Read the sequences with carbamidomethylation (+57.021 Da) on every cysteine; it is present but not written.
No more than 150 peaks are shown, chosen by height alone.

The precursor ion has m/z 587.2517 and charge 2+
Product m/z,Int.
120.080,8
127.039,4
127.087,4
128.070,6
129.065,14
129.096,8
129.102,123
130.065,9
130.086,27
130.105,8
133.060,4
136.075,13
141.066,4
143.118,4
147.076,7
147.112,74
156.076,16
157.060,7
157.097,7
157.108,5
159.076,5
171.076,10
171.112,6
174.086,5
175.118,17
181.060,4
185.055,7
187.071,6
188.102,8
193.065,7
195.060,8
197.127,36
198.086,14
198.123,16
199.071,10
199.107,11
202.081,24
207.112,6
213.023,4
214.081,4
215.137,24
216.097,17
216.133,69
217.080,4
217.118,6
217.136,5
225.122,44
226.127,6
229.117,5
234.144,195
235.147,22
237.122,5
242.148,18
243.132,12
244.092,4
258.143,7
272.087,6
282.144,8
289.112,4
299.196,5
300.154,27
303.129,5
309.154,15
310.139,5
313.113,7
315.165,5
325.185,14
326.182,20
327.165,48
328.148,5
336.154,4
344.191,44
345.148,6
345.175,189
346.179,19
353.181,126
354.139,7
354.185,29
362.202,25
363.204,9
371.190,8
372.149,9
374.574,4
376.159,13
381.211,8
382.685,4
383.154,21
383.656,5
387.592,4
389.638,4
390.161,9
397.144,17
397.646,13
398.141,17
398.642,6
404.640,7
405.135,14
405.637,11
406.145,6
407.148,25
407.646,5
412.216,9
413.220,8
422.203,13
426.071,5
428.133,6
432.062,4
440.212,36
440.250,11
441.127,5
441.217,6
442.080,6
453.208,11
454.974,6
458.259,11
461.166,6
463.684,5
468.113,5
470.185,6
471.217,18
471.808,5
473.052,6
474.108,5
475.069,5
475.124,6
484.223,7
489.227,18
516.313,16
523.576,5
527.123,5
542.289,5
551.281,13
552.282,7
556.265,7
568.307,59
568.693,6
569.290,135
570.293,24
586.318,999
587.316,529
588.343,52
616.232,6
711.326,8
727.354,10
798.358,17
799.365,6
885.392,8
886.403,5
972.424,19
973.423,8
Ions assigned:
  147.112 y1+ +K
  234.144 y2+ +S
  381.211 y3+ +F
  711.326 y6+ +SNE
  798.358 y7+ +S
  885.392 y8+ +S
  972.424 y9+ +S
  202.081 b2+ +SN
  289.112 b3+ +S
  129.102 y1-H2O+
  130.086 y1-NH3+
  216.133 y2-H2O+
  217.118 y2-NH3+
  185.055 b2-NH3+
  272.087 b3-NH3+
  174.086 a2+
  120.080 F immonium
  130.105 y1-H2O+ M+1
  217.136 y2-H2O+ M+1
  235.147 y2+ M+1
  799.365 y7+ M+1
  886.403 y8+ M+1
  973.423 y9+ M+1
Hits:
#1 SNSSSSNEFSK: 99%
Chemical formula: C46H72N14O22; Calculated mass: 1172.4946 Da; Intensity explained: 16%; Bonds covered: 7 of 10; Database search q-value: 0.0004; Source protein: Filaggrin-2 (FLG2, Q5D862); Position in protein: 405-415; Organism: Homo sapiens; Measured neutral mass: 1172.489 Da; Termini: one end was not made by the enzyme; Residues the ladder does not order: S1-N2, S6-E8

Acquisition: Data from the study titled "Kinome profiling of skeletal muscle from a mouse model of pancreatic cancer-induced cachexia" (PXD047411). The sample analysed here came from Mus musculus. Cleavage enzyme: trypsin. Tandem mass spectra were obtained on Q Exactive HF by means of HCD fragmentation.